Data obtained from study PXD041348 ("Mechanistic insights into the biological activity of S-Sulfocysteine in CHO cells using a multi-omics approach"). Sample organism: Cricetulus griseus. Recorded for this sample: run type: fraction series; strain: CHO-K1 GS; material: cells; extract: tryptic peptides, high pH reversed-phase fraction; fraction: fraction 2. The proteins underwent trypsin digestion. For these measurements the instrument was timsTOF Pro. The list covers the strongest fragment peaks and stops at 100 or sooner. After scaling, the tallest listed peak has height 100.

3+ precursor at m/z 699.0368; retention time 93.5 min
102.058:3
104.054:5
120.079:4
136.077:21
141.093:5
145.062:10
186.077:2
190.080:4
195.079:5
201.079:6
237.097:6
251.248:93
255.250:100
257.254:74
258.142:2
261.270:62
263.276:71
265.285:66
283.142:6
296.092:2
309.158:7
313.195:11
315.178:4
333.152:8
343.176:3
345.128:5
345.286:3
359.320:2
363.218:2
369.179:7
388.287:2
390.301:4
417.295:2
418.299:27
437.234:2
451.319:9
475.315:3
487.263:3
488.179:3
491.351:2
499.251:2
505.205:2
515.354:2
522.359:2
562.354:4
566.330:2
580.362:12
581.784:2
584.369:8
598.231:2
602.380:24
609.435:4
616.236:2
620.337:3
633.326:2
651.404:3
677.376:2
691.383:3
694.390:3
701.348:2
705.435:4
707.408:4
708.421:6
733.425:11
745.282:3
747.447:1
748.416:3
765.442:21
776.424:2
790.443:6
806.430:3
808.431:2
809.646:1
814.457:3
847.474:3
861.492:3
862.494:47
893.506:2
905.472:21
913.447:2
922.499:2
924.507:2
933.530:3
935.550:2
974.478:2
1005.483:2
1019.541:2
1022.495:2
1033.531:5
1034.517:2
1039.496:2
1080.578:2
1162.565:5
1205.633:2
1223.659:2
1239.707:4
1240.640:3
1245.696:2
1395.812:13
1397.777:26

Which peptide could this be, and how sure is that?
- [TMTpro]-LPSMGDQEAPGQEK[TMTpro] | 0.99

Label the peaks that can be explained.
{"imm M": 104.054, "PGQ internal": 283.142, "a(1)": 390.301, "b(1)": 418.299, "y(1)": 451.319, "PSMGD internal": 488.179, "b(2)": 515.354, "y(2)-H2O": 562.354, "y(2)": 580.362, "b(3)-H2O": 584.369, "b(3)": 602.380, "PSMGDQ internal": 616.236, "y(3)": 708.421, "b(4)": 733.425, "y(4)-NH3": 748.416, "y(4)": 765.442, "b(5)": 790.443, "y(5)": 862.494, "b(6)": 905.472, "y(6)": 933.530, "b(7)": 1033.531, "b(8)": 1162.565}